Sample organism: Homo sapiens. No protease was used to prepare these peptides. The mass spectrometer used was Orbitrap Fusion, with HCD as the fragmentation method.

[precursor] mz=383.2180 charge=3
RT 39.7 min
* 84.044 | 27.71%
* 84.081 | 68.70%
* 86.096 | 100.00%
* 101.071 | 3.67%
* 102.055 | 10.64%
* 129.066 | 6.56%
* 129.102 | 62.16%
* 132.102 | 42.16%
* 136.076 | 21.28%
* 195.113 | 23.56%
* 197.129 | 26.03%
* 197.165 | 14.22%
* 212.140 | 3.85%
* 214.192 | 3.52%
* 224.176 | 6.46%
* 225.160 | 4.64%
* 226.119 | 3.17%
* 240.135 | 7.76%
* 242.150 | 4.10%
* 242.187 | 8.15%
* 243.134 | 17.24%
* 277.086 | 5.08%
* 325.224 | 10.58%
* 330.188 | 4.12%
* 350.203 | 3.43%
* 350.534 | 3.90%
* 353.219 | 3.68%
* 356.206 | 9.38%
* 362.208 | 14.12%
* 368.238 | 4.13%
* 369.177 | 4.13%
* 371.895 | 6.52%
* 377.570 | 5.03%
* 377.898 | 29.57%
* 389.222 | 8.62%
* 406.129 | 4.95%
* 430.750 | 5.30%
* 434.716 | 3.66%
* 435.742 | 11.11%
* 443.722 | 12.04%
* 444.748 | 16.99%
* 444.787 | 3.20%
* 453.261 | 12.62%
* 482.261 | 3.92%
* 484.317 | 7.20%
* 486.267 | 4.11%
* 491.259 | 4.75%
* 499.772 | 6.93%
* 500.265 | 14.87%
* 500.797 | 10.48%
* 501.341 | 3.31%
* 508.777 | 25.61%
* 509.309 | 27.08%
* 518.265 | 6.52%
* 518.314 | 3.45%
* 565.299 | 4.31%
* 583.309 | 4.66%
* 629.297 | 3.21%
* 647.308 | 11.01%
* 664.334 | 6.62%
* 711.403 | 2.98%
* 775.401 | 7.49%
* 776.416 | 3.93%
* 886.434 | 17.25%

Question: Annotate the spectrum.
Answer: 86.096 (imm. L/I); 84.081 (imm. K-NH3); 132.102 (y(1)); 84.044 (imm. E-H2O); 508.777 (b(8)++); 195.113 (b(3)++); 243.134 (y(2)-NH3); 444.748 (b(7)++); 500.265 (b(8)-NH3++); 435.742 (b(7)-H2O++); 647.308 (b(5)); 102.055 (imm. E); 325.224 (b(3)-CH4SO); 389.222 (b(3)); 242.187 (b(2)); 775.401 (b(6)); 484.317 (y(4)-NH3); 499.772 (b(8)-H2O++); 518.265 (b(4)); 224.176 (b(2)-H2O); 406.129 (internal M(ox)EE); 583.309 (b(5)-CH4SO); 225.160 (b(2)-NH3); 242.150 (y(2)-H2O); 101.071 (imm. Q); 214.192 (a(2)); 501.341 (y(4)); 629.297 (b(5)-H2O); 711.403 (b(6)-CH4SO)

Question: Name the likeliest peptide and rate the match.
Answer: KIM(ox)EEKIQI 95%

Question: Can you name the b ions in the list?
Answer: b2, b3, b4, b5, b6, b7 and b8.

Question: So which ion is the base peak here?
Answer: m/z 86.096: imm. L/I, the immonium ion of leucine or isoleucine.